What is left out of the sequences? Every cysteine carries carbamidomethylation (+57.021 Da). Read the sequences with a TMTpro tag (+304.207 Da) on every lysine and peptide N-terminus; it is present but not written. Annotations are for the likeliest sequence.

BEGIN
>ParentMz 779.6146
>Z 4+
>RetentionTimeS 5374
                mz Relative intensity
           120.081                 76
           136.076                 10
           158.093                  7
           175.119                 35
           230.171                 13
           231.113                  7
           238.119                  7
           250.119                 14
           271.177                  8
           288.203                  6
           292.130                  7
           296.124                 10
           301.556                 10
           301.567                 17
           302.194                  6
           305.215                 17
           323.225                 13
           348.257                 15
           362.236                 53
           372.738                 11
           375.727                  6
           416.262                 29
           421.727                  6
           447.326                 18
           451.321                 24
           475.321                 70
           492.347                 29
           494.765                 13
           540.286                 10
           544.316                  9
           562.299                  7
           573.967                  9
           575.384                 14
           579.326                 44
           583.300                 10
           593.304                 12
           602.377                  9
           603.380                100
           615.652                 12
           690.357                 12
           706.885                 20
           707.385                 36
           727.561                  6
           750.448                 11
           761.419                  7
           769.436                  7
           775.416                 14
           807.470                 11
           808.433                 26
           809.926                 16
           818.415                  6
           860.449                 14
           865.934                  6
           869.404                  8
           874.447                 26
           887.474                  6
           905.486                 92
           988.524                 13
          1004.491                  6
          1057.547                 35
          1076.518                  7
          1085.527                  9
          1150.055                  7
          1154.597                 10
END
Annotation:
175.119	y1
288.203	y2
416.262	y4
579.326	y5
707.385	y6
808.433	y7
905.486	y8
362.236	b1
475.321	b2
603.380	b3
750.448	b4
807.470	b5
706.885	b10²⁺
775.416	b11²⁺
158.093	y1-NH3
271.177	y2-NH3
562.299	y5-NH3
690.357	y6-NH3
887.474	y8-H2O
988.524	y9-H3PO4
494.765	y9-H3PO4²⁺
809.926	b12-H3PO4²⁺
874.447	b13-H3PO4²⁺
447.326	a2
575.384	a3
292.130	int(QY)
120.081	imm. F
136.076	imm. Y
305.215	whole tag
Interpretation: GLQFGSSFQRHS[+79.9663]EPST[+79.9663]PTQYGALR
Confidence in the match: 0.85
Lower-ranked matches: GLQFGS[+79.9663]SFQRHSEPST[+79.9663]PTQYGALR 0.05
Chemical formula: C124[13C]7H202N36[15N]2O46P2
Monoisotopic mass: 3114.4286 Da
From protein: Disks large-associated protein 2 (Dlgap2, Q8BJ42)
Location: 800-823
Order not fixed by the main ion series: S6-R10, S12-T16, G21-A22

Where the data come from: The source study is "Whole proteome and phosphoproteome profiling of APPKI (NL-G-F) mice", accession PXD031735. The biological material was derived from Mus musculus. Sample conditions: material: brain. Proteins were digested with trypsin. Instrument used: Q Exactive HF. Fragmentation used: HCD.